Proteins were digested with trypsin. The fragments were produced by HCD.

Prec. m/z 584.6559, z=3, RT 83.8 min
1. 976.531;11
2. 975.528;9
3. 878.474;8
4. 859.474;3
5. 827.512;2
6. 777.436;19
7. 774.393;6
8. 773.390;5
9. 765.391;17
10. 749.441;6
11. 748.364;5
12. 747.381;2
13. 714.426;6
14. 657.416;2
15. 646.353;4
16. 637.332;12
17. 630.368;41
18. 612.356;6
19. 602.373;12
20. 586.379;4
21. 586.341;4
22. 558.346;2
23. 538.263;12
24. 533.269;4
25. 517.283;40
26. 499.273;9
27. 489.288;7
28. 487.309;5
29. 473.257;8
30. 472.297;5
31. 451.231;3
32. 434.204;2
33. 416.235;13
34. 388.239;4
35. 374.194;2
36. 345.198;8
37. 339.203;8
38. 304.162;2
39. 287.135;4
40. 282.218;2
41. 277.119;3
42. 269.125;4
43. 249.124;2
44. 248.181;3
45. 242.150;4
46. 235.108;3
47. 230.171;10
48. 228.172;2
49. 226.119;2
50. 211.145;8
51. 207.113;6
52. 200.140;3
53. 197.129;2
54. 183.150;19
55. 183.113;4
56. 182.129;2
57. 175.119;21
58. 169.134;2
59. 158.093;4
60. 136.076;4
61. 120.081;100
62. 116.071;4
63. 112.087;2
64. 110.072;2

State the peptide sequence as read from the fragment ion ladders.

For precursor m/z 584.6559 and charge 3+: neutral mass 1750.946 Da.

y series, reading in from the C-terminus, initial value water plus a proton (19.018):
y1 175.119: +156.101 = R
y2 304.162: +129.043 = E
y3 451.231: +147.069 = F
y4 538.263: +87.032 = S
y5 637.332: +99.069 = V
y6 765.391: +128.059 = Q
y7 878.474: +113.083 = L/I
y8 975.528: +97.054 = P
What is left from the last y ion to MH+: 776.43 = a gap of unknown composition

b-ion series, N-terminus onward, starting at 1.007 (a proton):
b1 345.198: +344.191 = D with the terminal +229.16
b2 416.235: +71.037 = A
b3 517.283: +101.048 = T
b4 630.368: +113.085 = L/I
b5 777.436: +147.068 = F

Match = [TMT6plex]-DATLFPLQVSFER, mass (calc.) = 1750.946 Da. The masses do not tell L from I, so that choice is not read from the ladders.

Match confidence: 0.99
Peak assignments:
112.087	immonium R-NH3
120.081	immonium F
158.093	y1-NH3
175.119	y1
183.150	PL-CO internal
207.113	SF-CO internal
211.145	PL internal
226.119	y3++
230.171	tag ion
235.108	SF internal
242.150	LQ internal
249.124	FE-CO internal
277.119	FE internal
287.135	y2-NH3
304.162	y2
339.203	PLQ internal
345.198	b1
374.194	y6-H2O++
388.239	a2
416.235	b2
434.204	y3-NH3
451.231	y3
489.288	a3
499.273	b3-H2O
517.283	b3
538.263	y4
602.373	a4
612.356	b4-H2O
630.368	b4
637.332	y5
747.381	y6-H2O
748.364	y6-NH3
749.441	a5
765.391	y6
777.436	b5
878.474	y7
975.528	y8
976.531	y8 M+1